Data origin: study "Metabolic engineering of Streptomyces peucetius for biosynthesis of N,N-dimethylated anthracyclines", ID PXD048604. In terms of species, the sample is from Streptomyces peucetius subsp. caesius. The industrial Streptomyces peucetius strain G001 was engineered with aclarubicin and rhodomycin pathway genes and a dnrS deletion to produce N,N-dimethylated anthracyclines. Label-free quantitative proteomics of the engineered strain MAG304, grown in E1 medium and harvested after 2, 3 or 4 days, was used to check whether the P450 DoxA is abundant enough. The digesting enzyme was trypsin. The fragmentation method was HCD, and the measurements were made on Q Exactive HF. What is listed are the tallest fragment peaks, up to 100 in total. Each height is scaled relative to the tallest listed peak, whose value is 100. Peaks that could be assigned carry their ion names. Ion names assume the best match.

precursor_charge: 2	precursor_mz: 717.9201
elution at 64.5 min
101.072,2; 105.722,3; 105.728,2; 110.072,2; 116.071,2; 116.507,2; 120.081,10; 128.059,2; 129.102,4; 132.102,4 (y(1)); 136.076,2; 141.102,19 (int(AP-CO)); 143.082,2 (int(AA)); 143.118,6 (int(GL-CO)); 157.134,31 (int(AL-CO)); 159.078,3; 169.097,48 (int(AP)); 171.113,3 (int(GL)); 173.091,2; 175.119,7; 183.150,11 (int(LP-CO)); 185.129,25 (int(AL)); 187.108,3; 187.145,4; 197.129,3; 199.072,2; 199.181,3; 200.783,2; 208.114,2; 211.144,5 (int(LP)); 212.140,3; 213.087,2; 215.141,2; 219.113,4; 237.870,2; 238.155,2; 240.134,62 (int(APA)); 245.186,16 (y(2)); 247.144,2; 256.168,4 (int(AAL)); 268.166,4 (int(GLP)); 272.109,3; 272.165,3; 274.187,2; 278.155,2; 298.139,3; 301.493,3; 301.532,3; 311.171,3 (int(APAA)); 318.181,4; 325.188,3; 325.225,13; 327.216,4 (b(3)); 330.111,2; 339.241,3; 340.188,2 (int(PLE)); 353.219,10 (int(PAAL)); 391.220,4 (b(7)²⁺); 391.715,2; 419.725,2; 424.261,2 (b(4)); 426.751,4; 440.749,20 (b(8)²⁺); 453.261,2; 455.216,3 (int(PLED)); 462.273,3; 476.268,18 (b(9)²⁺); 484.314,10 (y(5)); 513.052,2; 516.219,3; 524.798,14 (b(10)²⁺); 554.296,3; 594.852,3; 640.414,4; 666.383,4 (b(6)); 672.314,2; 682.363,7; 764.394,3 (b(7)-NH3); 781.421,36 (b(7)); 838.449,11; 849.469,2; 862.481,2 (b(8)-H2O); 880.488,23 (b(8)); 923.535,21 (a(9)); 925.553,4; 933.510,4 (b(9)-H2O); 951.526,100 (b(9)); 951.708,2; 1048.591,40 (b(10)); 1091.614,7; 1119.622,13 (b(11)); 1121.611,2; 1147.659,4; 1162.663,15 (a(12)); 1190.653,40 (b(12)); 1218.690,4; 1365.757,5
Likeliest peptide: RGLPLEDVAPAALL
Assignment confidence: 99%
Other possibilities: none in contention
Modifications: none | Bonds covered: 10 of 13 | Species: Streptomyces peucetius | Measured neutral mass: 1433.826 Da | Stretches of unproven order: R1-L3, L5-E6